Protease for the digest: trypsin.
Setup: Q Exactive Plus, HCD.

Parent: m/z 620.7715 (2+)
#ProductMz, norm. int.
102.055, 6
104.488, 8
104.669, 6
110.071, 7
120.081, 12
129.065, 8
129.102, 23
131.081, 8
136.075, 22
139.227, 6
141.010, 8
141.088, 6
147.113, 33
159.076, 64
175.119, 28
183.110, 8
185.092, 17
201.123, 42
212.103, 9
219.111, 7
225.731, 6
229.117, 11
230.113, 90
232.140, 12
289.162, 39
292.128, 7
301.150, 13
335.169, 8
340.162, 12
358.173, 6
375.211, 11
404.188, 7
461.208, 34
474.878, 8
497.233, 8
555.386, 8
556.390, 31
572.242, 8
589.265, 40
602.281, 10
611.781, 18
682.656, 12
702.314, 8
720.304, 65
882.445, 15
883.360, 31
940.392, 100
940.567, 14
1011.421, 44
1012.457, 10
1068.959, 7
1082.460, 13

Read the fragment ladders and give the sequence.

The neutral mass is 1239.528 Da for the 2+ precursor at m/z 620.7715.

y series, read from the C-terminus, beginning at water plus a proton (19.018):
y1 175.119: +156.101 = R
y2 232.140: +57.021 = G
y3 289.162: +57.022 = G
y4 404.188: +115.026 = D
y5 461.208: +57.020 = G
y6 589.265: +128.057 = Q
y7 720.304: +131.039 = M
y8 883.360: +163.056 = Y
y9 940.392: +57.032 = G
y10 1011.421: +71.029 = A
y11 1082.460: +71.039 = A
Remainder from the last y ion to MH+: 158.08 = possibly A + S, or G + T (order not shown)

The b-ion series, read from the N-terminus, with a start of 1.007 (one proton):
b2 159.076: +158.069 = possibly A + S, or G + T (order not shown)
b3 230.113: +71.037 = A
b4 301.150: +71.037 = A
b5 358.173: +57.023 = G

These singly charged ions give only part of the sequence: (158.069 Da)AAGYMQGDGGR.

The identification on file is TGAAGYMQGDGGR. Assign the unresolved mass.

The gap of 158.069 is TG, calculated 158.069.
The whole peptide comes to 1239.530 Da, against 1239.528 measured.

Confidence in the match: 99%
Interpreted peaks: {"129.065": "GA internal", "131.081": "a2", "136.075": "immonium Y", "159.076": "b2", "175.119": "y1", "212.103": "b3-H2O", "230.113": "b3", "232.140": "y2", "289.162": "y3", "292.128": "AGY internal", "301.150": "b4", "340.162": "b5-H2O", "358.173": "b5", "404.188": "y4", "461.208": "y5", "572.242": "y6-NH3", "589.265": "y6", "720.304": "y7", "883.360": "y8", "940.392": "y9", "1011.421": "y10", "1082.460": "y11"}